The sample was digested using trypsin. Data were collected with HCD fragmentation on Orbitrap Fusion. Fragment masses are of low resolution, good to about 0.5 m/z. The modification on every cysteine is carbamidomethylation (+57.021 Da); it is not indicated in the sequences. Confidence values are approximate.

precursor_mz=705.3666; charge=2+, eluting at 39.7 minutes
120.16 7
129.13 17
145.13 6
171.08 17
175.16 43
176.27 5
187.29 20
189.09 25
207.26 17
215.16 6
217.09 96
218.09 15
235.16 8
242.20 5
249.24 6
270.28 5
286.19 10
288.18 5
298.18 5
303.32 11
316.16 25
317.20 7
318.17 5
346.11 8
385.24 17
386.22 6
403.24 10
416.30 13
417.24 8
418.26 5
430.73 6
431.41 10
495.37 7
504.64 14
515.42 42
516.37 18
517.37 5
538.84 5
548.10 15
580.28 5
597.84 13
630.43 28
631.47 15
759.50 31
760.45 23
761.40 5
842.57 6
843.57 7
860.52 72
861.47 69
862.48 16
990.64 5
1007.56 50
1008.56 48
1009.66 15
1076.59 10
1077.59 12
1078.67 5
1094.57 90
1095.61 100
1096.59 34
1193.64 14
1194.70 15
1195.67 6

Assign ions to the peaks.
175.16 y_1 +R, 303.32 y_2 +K, 416.30 y_3 +L, 515.42 y_4 +V, 630.43 y_5 +D, 759.50 y_6 +E, 860.52 y_7 +T, 430.73 y_7^2+, 1007.56 y_8 +F, 504.64 y_8^2+, 1094.57 y_9 +S, 548.10 y_9^2+, 1193.64 y_10 +V, 217.09 b_2 +TD, 316.16 b_3 +V, 403.24 b_4 +S, 286.19 y_2-NH3, 842.57 y_7-H2O, 843.57 y_7-NH3, 990.64 y_8-NH3, 495.37 y_8-H2O^2+, 1076.59 y_9-H2O, 1077.59 y_9-NH3, 538.84 y_9-H2O^2+, 298.18 b_3-H2O, 385.24 b_4-H2O, 189.09 a_2, 288.18 a_3, 120.16 Imm-F, 516.37 y_4 isotope, 631.47 y_5 isotope, 1078.67 y_9-NH3 isotope

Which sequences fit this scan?
TDVSFTEDVLKR, secure, 99%

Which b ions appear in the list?
b2, b3 and b4.